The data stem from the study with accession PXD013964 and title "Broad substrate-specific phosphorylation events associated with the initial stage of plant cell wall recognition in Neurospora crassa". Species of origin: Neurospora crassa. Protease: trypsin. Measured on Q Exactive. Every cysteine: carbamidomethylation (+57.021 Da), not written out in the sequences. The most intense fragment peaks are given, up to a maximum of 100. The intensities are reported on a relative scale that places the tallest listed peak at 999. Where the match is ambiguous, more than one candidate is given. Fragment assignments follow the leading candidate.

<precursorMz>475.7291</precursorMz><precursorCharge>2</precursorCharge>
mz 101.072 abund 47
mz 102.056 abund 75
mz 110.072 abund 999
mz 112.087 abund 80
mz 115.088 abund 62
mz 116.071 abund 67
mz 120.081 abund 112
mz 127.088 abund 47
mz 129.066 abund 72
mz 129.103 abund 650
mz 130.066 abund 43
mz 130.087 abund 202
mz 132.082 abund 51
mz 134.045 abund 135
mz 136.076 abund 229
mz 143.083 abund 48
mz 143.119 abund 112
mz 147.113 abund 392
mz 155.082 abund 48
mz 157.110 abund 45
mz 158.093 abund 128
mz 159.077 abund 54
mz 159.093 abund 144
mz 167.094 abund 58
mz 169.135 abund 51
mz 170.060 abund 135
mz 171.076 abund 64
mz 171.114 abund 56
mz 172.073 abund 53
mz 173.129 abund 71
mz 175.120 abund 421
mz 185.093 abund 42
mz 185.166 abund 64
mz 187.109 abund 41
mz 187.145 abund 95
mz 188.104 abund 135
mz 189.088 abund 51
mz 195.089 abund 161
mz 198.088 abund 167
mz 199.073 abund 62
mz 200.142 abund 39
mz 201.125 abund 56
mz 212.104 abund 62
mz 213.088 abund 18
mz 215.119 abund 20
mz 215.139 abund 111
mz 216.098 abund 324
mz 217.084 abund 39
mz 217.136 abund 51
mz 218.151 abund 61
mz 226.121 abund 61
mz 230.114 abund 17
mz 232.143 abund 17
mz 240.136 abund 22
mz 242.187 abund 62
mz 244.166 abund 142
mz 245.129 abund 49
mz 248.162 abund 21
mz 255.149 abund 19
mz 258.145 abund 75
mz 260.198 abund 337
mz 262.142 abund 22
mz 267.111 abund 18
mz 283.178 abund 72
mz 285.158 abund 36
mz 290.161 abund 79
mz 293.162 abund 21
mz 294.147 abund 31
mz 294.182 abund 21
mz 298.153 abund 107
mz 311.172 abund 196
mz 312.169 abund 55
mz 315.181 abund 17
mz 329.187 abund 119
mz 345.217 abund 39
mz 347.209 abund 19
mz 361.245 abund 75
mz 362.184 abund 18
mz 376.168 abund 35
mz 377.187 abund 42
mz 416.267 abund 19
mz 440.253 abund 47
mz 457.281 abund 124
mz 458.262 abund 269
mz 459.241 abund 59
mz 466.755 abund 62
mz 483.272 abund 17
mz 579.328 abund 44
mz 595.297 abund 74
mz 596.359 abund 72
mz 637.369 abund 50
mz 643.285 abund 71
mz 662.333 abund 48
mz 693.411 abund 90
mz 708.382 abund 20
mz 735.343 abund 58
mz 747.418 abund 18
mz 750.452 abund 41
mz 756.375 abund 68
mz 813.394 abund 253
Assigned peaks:
mz,ion
110.072,H immonium
112.087,R-NH3 immonium
136.076,Y immonium
157.110,y1-H2O
158.093,y1-NH3
167.094,a2
175.120,y1
195.089,b2
240.136,internal GLS-H2O
258.145,internal GLS
290.161,b3-H2O
376.168,y3-NH3
643.285,y5
756.375,y6
813.394,y7
Top candidate: HGLSYSMR (firm, 99%)
Modifications: none; Formula: C40H63N13O12S; Theoretical neutral mass: 949.4440 Da; Precursor mass error: -0.4 ppm; Matched intensity: 28%; Cleavages seen: 4 of 7; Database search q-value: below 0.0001; Residues whose order the peaks leave open: S4-M7